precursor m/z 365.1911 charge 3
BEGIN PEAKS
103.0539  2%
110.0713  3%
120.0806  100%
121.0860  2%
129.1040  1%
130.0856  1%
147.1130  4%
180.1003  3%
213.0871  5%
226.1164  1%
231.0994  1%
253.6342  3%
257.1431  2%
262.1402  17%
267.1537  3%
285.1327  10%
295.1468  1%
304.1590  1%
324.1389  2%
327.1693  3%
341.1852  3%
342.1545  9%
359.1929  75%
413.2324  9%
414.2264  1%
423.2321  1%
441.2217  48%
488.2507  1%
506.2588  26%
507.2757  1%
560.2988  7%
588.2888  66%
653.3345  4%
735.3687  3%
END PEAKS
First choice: HFGVFFPDK
Assignment confidence: firm, 99%
Calculated mass: 1092.5393 Da | Mass error: +11.1 ppm | Cleavages seen: 7 of 8 | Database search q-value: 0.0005 | Order not shown by the fragments: H1-F2
Assigned peaks: y1 = 147.11, y2 = 262.14, y3 = 359.19, y3^2 = 180.10, y4 = 506.26, y4^2 = 253.63, y5 = 653.33, y5^2 = 327.17, b2 = 285.13, b3 = 342.15, b4 = 441.22, b5 = 588.29, b6 = 735.37, y1-18 = 129.10, y1-17 = 130.09, y3-18 = 341.19, y4-18 = 488.25, a2 = 257.14, a4 = 413.23, a5 = 560.30, internal PD = 213.09, internal FF = 295.15, H immonium = 110.07, F immonium = 120.08

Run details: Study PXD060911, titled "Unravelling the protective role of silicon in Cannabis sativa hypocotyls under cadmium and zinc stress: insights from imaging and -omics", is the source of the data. Origin (species): Cannabis sativa. Experimental condition: material: hypocotyl; treatment: cadmium + silicon. For digestion, trypsin was used. Instrument and fragmentation method: TripleTOF 6600, CID.